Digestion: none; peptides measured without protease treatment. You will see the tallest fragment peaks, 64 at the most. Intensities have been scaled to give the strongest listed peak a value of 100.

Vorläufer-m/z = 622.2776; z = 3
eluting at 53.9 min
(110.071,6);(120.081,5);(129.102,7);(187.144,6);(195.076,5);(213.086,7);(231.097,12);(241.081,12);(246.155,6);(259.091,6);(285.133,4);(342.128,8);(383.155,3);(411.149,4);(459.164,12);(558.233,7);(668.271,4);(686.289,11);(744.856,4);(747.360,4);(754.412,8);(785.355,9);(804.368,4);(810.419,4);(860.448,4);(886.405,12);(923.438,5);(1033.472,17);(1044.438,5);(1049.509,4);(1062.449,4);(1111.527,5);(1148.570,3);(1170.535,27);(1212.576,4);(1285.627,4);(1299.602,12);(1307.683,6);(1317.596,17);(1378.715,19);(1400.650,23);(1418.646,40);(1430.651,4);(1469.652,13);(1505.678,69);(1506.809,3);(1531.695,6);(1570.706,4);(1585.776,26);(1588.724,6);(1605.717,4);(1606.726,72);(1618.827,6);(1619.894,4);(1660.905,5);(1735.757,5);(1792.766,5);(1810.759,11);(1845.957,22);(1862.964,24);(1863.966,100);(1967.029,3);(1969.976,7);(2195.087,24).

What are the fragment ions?
y4 459.164; y5 558.233; y6 686.289; y7 785.355; y8 886.405; y9 1033.472; y10 1170.535; y11 1317.596; y12 1418.646; y13 1505.678; y14 1606.726; y15 1735.757; b2 259.091; y14-H2O 1588.724; b2-H2O 241.081; b3-H2O 342.128; b9-H2O 1062.449; a2 231.097; internal-FH 285.133; imm. H 110.071; imm. F 120.081

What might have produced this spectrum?
EETSTFHFTVQVHDMG
Assignment confidence: 99%
Other possibilities: none close

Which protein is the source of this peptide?
FAT atypical cadherin 1 (FAT1, A0A3Q1M5W5), residues 1838 to 1853.

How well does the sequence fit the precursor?
The mass error is +0.6 ppm, as the calculated m/z is 622.2772.

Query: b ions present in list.
b2.

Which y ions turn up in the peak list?
y4, y5, y6, y7, y8, y9, y10, y11, y12, y13, y14 and y15.